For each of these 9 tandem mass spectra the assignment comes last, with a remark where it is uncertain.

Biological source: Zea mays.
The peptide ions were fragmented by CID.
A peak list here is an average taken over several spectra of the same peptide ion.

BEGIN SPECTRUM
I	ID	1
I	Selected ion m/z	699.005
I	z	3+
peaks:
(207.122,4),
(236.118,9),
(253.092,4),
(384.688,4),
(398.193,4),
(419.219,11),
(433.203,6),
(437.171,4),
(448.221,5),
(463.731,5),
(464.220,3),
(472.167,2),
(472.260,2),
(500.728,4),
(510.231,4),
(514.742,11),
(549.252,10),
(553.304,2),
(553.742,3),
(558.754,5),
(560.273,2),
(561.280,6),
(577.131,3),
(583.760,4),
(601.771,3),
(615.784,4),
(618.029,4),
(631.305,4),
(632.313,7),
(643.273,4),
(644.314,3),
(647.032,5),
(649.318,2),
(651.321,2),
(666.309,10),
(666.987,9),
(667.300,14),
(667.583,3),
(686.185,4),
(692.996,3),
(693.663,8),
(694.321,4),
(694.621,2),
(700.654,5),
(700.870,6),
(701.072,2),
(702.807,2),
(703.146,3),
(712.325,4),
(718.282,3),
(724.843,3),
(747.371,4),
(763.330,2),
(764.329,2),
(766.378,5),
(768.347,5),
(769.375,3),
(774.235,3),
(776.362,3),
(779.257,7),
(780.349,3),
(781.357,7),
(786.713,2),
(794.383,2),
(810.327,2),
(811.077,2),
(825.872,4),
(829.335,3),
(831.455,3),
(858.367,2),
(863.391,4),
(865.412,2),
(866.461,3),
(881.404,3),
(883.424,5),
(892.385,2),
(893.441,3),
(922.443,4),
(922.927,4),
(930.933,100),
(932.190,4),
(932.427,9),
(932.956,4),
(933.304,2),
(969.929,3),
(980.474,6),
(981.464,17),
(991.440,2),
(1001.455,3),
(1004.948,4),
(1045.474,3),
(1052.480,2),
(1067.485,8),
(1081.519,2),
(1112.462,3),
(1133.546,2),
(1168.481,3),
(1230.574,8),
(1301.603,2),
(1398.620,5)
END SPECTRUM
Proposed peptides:
#1 PHPIDHPAYSSLNNTFER [confident, 99%]
Chemical formula: C93H135N27O29
Intensity explained: 43%
Backbone bonds with an ion: 11 of 17
Identified fragments: 207.12 (a2), 253.09 (int. DH), 433.20 (b8^2+), 514.74 (b9^2+), 549.25 (b10-H2O^2+), 560.27 (b5), 601.77 (b11^2+), 615.78 (y10^2+), 631.31 (int. PIDHPA), 649.32 (b12-H2O^2+), 651.32 (y11^2+), 666.31 (y5), 693.00 (p-H2O^3+), 763.33 (y6-NH3), 766.38 (a7), 768.35 (y13^2+), 776.36 (b7-H2O), 780.35 (y6), 794.38 (b7), 825.87 (y14^2+), 865.41 (b8), 893.44 (y7), 922.44 (y16-NH3^2+), 930.93 (y16^2+), 980.47 (y8), 1067.49 (y9), 1230.57 (y10), 1301.60 (y11), 1398.62 (y12)

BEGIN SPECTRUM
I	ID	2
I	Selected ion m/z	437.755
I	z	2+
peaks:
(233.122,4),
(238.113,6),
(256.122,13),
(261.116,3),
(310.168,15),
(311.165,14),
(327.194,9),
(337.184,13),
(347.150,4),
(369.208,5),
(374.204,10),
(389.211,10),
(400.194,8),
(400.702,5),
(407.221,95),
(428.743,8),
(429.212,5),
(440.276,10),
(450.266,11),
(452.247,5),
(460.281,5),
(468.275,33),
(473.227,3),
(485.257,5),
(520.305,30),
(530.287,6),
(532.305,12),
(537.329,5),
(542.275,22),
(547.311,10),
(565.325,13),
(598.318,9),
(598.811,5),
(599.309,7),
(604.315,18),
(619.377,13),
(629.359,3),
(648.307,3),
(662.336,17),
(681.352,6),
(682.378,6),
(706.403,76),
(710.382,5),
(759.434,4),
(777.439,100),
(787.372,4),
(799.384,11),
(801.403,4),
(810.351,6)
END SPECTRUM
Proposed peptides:
#1 PASVLPYK [confident, 99%]
Chemical formula: C42H67N9O11
Intensity explained: 68%
Backbone bonds with an ion: 6 of 7
Identified fragments: 233.12 (int. PY-CO), 238.11 (b3-H2O), 261.12 (int. PY), 310.17 (y2), 337.18 (b4-H2O), 374.20 (int. LPY), 389.21 (y3-H2O), 407.22 (y3), 428.74 (p-H2O^2+), 440.28 (a5), 450.27 (b5-H2O), 468.28 (b5), 520.31 (y4), 537.33 (a6), 547.31 (b6-H2O), 565.33 (b6), 619.38 (y5), 706.40 (y6), 710.38 (b7-H2O), 759.43 (y7-H2O), 777.44 (y7)

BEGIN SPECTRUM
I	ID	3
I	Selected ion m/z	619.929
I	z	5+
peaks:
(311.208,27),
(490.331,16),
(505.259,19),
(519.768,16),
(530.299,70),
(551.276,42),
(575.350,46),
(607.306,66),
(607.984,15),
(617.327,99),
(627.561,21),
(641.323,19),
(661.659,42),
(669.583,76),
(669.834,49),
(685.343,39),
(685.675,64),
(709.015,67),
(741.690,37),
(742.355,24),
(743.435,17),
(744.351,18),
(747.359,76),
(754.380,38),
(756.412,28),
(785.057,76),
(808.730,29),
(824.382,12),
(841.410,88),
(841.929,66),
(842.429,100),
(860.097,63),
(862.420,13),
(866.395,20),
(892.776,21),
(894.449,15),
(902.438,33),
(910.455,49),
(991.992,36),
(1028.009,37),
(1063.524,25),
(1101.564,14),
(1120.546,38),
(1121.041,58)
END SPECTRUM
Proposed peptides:
#1 PLPLPGPALDAAYHGDRPGVFLSHSQVAGR [confident, 99%]
Chemical formula: C140H215N41O39
Intensity explained: 72%
Backbone bonds with an ion: 15 of 29
Identified fragments: 530.30 (y5), 551.28 (y10^2+), 575.35 (b6), 607.31 (y17^3+), 617.33 (y6), 661.66 (y18^3+), 685.34 (y19^3+), 685.68 (y19^3+ 13C), 709.02 (y20^3+), 743.44 (b8), 747.36 (y21^3+), 754.38 (y7), 785.06 (y22^3+), 808.73 (y23^3+), 824.38 (y8-NH3), 841.41 (y8), 841.93 (y16^2+), 842.43 (y16^2+ 13C), 860.10 (y25^3+), 862.42 (b17-H2O^2+), 910.46 (y17^2+), 991.99 (y18^2+), 1101.56 (y10), 1120.55 (y21^2+), 1121.04 (y21^2+ 13C)

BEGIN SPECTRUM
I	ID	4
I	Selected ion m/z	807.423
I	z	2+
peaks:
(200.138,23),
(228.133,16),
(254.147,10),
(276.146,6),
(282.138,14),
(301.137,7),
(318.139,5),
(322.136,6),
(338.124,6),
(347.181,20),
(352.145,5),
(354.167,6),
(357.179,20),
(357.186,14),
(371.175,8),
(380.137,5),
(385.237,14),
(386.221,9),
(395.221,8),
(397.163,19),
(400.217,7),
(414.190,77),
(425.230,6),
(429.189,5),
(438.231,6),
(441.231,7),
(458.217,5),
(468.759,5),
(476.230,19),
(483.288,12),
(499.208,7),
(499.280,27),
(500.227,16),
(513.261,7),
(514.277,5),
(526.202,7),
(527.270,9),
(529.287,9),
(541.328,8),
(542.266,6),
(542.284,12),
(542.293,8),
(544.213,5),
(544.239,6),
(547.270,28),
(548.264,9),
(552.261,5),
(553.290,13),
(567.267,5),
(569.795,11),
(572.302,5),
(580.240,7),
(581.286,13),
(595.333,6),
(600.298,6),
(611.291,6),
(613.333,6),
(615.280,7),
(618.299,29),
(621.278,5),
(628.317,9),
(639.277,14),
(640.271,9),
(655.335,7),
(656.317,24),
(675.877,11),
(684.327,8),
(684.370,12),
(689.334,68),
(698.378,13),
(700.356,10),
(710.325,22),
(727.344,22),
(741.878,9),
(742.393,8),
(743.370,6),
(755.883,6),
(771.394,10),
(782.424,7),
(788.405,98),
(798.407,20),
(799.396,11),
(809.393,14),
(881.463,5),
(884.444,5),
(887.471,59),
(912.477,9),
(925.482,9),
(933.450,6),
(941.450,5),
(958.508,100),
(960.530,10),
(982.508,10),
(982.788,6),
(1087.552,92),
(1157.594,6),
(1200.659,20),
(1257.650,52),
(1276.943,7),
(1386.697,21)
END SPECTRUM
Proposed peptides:
#1 NLEGIEAVVAAAEAEK [confident, 99%]
Chemical formula: C69H116N18O26
Intensity explained: 66%
Backbone bonds with an ion: 13 of 15
Identified fragments: 200.14 (a2), 228.13 (b2), 276.15 (y2), 347.18 (y3), 357.18 (b3), 397.16 (b4-NH3), 414.19 (b4), 429.19 (int. EGIE), 458.22 (y4-H2O), 476.23 (y4), 499.28 (a5), 527.27 (b5), 547.27 (y5), 548.26 (y5 13C), 600.30 (y6-H2O), 618.30 (y6), 628.32 (a6), 639.28 (b6-NH3), 640.27 (b6-NH3 13C), 656.32 (b6), 689.33 (y7), 710.33 (b7-NH3), 727.34 (b7), 741.88 (y15-NH3^2+), 771.39 (y8-NH3), 788.41 (y8), 798.41 (p-H2O^2+), 809.39 (b8-NH3), 887.47 (y9), 925.48 (b9), 958.51 (y10), 1087.55 (y11), 1200.66 (y12), 1257.65 (y13), 1386.70 (y14)

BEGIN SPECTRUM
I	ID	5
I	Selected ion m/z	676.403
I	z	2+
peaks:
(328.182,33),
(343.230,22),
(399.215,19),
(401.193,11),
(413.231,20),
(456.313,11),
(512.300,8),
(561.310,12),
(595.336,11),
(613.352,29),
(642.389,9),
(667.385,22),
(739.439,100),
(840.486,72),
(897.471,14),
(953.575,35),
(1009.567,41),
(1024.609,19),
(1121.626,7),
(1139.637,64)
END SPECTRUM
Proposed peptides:
#1 LVDALTPWLPVK [confident, 99%]
Chemical formula: C66H106N14O16
Intensity explained: 94%
Backbone bonds with an ion: 8 of 11
Identified fragments: 328.18 (b3), 343.23 (y3), 399.22 (b4), 401.19 (int. DALT), 456.31 (y4), 512.30 (b5), 561.31 (y10-H2O^2+), 595.34 (b6-H2O), 613.35 (b6), 642.39 (y5), 667.39 (p-H2O^2+), 739.44 (y6), 840.49 (y7), 953.58 (y8), 1009.57 (b9), 1024.61 (y9), 1121.63 (y10-H2O), 1139.64 (y10)

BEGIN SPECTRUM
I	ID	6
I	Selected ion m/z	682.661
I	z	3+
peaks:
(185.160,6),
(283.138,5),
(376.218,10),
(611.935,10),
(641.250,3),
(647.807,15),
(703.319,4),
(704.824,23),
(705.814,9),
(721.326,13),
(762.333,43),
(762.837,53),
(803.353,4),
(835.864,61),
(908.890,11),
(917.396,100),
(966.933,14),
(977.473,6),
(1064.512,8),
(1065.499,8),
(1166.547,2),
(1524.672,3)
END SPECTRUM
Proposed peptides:
#1 LVYFDN[Deamidated]GATSQKPC[Carbamidomethyl]SVMK [likely, 65%]
#2 LVYFDNGATSQ[Deamidated]KPC[Carbamidomethyl]SVMK [unlikely, 20%]
Identified fragments under the best match: 185.16 (a2), 376.22 (b3), 611.94 (y16^3+), 703.32 (y6-H2O), 704.82 (y13^2+), 721.33 (y6), 762.33 (y14^2+), 762.84 (y14^2+ 13C), 835.86 (y15^2+), 908.89 (y16-NH3^2+), 917.40 (y16^2+), 966.93 (y17^2+), 977.47 (y8), 1064.51 (y9), 1065.50 (y9 13C)

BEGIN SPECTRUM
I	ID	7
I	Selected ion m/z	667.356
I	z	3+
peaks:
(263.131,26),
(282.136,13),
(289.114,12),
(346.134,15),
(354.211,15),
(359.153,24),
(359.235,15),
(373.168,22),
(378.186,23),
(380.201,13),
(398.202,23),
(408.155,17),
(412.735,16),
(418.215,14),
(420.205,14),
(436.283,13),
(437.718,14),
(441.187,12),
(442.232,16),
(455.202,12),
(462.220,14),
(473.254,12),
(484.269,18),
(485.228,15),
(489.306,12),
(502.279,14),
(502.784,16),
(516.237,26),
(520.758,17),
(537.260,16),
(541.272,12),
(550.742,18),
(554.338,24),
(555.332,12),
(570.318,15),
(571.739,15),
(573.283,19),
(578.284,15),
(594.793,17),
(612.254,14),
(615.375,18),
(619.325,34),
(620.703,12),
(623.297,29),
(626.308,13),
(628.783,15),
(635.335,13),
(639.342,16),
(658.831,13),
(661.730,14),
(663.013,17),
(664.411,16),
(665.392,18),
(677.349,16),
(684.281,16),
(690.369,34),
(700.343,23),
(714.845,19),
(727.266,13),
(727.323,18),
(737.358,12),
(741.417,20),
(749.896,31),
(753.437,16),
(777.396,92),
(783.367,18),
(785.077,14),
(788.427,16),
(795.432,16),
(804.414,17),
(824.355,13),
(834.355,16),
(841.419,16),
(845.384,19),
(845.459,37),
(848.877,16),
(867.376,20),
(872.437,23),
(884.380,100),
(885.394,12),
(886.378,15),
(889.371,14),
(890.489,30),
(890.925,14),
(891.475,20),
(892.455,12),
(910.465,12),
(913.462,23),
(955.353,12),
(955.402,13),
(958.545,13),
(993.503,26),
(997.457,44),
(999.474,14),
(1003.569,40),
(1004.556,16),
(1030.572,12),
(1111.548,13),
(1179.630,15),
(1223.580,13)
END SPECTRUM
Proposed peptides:
#1 PLDELSNDIILSALQSSGK [probable, 90%]
Chemical formula: C86H146N22O32
Intensity explained: 27%
Backbone bonds with an ion: 8 of 18
Identified fragments: 378.19 (y4), 380.20 (y8-H2O^2+), 455.20 (b4), 502.28 (y10^2+), 502.78 (y10^2+ 13C), 619.33 (y6), 690.37 (y7), 777.40 (y8), 867.38 (b8-NH3), 872.44 (y9-H2O), 884.38 (b8), 885.39 (b8 13C), 890.49 (y9), 997.46 (b9), 1003.57 (y10), 1004.56 (y10 13C)

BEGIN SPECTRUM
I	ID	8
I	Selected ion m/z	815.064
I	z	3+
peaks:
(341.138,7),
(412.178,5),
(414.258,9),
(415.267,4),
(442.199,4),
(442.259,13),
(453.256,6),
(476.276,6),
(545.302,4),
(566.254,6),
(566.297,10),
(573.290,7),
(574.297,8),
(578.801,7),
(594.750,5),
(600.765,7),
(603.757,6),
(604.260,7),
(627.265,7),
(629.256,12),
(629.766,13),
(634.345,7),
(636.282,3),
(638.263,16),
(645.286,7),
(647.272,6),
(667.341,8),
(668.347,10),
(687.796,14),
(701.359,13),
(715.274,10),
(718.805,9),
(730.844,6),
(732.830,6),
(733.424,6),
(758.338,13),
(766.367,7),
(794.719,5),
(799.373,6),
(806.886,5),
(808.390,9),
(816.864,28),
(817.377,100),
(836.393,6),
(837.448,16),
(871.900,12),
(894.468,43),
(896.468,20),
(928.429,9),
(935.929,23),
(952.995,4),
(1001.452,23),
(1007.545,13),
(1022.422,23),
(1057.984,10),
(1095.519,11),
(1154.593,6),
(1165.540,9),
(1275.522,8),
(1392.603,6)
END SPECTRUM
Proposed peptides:
#1 LGSALMQDPAM[Oxidation]SAM[Oxidation]LGGLTNPAHK [probable, 90%]
Chemical formula: C102H171N29O34S3
Intensity explained: 32%
Backbone bonds with an ion: 11 of 23
Identified fragments: 341.14 (int. QDP), 412.18 (int. QDPA), 442.26 (b5), 545.30 (a6), 566.30 (y5), 573.29 (b6), 667.34 (y6), 701.36 (b7), 837.45 (y8), 871.90 (y17^2+), 894.47 (y9), 935.93 (y18^2+), 1001.45 (y19^2+), 1007.55 (y10), 1057.98 (y20^2+), 1154.59 (y11), 1165.54 (y23^2+)

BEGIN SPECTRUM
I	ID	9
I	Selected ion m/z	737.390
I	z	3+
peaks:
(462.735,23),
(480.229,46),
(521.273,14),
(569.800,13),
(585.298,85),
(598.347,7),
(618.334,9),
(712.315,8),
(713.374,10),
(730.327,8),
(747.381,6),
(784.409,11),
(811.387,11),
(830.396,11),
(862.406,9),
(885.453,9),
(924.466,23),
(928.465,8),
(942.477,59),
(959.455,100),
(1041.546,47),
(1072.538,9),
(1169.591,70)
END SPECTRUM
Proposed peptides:
#1 LVGGSALDATGVPLPDETLDAAK [confident, 99%]
Chemical formula: C96H160N24O35
Intensity explained: 84%
Backbone bonds with an ion: 11 of 22
Identified fragments: 480.23 (y9^2+), 585.30 (y11^2+), 598.35 (b7), 618.33 (y6), 713.37 (b8), 747.38 (y7), 784.41 (b9), 862.41 (y8), 885.45 (b10), 924.47 (b11-H2O), 942.48 (b11), 959.46 (y9), 1041.55 (b12), 1072.54 (y10), 1169.59 (y11)